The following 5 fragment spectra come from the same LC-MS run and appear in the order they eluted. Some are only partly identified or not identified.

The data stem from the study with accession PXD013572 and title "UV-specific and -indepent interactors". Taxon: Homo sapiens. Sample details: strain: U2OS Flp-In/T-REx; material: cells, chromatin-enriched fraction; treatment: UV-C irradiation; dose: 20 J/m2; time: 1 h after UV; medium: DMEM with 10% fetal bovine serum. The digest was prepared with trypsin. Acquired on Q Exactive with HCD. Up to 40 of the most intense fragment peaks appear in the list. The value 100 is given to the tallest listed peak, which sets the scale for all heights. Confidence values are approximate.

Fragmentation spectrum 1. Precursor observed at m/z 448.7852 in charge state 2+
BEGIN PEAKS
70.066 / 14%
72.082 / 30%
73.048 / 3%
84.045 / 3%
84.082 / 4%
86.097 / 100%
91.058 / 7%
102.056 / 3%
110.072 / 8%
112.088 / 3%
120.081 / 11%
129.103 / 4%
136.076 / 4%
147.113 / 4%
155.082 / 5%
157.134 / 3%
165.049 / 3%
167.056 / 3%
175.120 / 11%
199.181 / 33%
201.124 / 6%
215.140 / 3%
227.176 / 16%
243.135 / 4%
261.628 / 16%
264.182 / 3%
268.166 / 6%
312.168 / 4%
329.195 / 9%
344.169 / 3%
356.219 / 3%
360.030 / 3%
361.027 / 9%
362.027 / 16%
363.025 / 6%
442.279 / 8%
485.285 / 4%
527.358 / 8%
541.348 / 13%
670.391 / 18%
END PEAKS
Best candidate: ILEVLPGR (99%)
Mods: none
Formula: C41H73N11O11
Neutral mass: 895.556 Da
Peak identities:
- 70.066: imm P
- 72.082: imm V
- 84.045: imm E-H2O
- 86.097: imm L/I
- 102.056: imm E
- 112.088: imm R-NH3
- 155.082: internal PG
- 175.120: y1
- 199.181: a2
- 215.140: internal LE-CO
- 227.176: b2
- 243.135: internal LE
- 268.166: internal LPG
- 312.168: y3-NH3
- 329.195: y3
- 356.219: b3
- 442.279: y4
- 541.348: y5
- 670.391: y6

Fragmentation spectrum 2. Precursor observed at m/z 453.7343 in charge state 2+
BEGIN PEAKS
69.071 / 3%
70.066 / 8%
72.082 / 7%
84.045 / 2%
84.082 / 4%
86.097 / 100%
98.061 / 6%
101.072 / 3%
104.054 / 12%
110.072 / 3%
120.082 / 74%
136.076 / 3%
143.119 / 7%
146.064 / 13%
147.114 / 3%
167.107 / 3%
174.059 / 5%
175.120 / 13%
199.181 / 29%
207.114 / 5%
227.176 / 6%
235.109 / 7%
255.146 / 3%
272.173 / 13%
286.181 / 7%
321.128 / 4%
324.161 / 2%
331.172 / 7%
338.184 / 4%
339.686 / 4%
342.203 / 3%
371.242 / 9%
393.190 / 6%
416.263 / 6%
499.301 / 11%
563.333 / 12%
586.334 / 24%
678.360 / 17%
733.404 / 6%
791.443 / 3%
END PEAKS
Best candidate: [Acetyl]-MFSQVPR (99%)
Mods: acetylation on the N-terminus
Formula: C40H63N11O11S
Neutral mass: 905.454 Da
Peak identities:
- 70.066: imm P
- 72.082: imm V
- 84.045: imm Q-NH3
- 101.072: imm Q
- 104.054: imm M
- 120.082: imm F
- 146.064: a1
- 174.059: b1
- 175.120: y1
- 207.114: internal FS-CO
- 235.109: internal FS
- 255.146: y2-NH3
- 272.173: y2
- 321.128: b2
- 371.242: y3
- 499.301: y4
- 586.334: y5
- 733.404: y6
Probable co-eluting peptide: ILDFGLAR (2+, m/z 452.77): b2 227.176, b3 342.203, y4 416.263, y5 563.333, y6 678.360, y7 791.443

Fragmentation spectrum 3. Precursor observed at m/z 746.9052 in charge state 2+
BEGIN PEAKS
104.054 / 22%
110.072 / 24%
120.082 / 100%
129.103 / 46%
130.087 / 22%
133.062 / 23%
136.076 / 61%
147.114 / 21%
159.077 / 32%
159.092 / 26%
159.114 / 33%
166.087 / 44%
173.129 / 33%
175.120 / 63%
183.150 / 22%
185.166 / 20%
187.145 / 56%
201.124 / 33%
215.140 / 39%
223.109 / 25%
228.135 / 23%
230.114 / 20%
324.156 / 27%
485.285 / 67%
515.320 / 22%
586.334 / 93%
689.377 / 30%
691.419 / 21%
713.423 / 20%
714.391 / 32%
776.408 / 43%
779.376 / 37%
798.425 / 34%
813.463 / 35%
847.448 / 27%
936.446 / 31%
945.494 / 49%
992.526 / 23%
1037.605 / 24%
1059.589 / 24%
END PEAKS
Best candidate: unidentified
Neutral mass: 1491.796 Da

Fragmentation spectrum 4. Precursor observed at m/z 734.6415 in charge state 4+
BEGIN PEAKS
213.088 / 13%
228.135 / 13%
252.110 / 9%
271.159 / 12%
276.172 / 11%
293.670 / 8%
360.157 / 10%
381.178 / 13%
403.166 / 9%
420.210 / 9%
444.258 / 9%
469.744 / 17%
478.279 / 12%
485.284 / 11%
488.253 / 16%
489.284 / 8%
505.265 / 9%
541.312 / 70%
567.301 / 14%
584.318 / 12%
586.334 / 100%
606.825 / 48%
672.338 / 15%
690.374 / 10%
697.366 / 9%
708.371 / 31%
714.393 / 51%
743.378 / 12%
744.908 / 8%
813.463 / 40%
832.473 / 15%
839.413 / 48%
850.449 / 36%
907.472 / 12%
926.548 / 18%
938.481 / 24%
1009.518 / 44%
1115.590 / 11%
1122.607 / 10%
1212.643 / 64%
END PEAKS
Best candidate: HNLITEMVALNPDFKPPADYKPPATR (99%)
Mods: none
Formula: C133H207N35O38S
Neutral mass: 2934.537 Da
Peak identities:
- 213.088: internal PD
- 228.135: internal NL
- 252.110: b2
- 271.159: y5++
- 276.172: internal FK
- 360.157: internal PDF
- 381.178: internal PPAD
- 420.210: b7++
- 444.258: y4
- 469.744: b8++
- 478.279: b4
- 488.253: internal PDFK
- 505.265: b9++
- 541.312: y5
- 567.301: y15+++
- 606.825: y11++
- 672.338: internal PPADYK
- 708.371: b6
- 832.473: y7
- 839.413: b7
- 850.449: y15++
- 907.472: y16++
- 938.481: b8
- 1009.518: b9
- 1115.590: y10
- 1122.607: b10
- 1212.643: y11

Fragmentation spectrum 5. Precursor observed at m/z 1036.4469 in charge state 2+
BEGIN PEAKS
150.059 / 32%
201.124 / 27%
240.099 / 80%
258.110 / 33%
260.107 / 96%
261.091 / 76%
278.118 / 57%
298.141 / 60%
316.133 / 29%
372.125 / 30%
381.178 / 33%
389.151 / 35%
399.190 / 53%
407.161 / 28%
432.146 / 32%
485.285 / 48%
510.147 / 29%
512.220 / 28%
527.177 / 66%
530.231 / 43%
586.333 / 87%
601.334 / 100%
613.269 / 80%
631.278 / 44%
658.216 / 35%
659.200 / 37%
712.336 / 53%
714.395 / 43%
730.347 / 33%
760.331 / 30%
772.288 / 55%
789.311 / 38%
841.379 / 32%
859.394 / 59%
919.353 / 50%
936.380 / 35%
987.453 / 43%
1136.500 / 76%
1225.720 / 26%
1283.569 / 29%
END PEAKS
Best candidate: unidentified
Neutral mass: 2070.879 Da